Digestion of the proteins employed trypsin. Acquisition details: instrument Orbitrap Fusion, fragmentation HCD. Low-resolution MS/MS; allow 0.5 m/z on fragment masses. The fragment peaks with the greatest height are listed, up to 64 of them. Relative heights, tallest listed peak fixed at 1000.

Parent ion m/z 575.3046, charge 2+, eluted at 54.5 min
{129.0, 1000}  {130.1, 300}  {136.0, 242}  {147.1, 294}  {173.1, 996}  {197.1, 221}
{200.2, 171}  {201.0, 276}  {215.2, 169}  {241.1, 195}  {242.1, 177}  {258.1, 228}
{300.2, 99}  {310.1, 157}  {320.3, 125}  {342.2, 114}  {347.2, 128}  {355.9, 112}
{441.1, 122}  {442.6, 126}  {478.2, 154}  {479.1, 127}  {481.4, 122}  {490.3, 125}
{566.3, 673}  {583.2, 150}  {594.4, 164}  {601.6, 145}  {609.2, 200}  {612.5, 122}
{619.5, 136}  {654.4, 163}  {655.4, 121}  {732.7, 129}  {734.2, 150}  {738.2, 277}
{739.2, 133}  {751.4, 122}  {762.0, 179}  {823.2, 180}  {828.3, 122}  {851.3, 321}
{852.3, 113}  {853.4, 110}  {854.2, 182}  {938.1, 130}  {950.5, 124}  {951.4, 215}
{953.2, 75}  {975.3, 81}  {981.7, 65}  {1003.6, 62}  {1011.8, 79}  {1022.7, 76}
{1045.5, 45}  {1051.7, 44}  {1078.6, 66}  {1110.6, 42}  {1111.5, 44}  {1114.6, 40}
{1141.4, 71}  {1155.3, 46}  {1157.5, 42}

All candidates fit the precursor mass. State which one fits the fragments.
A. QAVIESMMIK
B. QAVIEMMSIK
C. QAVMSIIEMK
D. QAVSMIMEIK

Chosen: B (QAVIEMMSIK). The number of matched b and y ions is 7 for A, 9 for B, 5 for C and 5 for D.

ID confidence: high
Peak annotations: y1-H2O 129.0 | p-H2O^2 566.3 | y7 851.3 | y1 147.1 | y6 738.2 | y5 609.2 | y4 478.2 | y6 13C 739.2 | y3 347.2 | y8 950.5 | y7 13C 852.3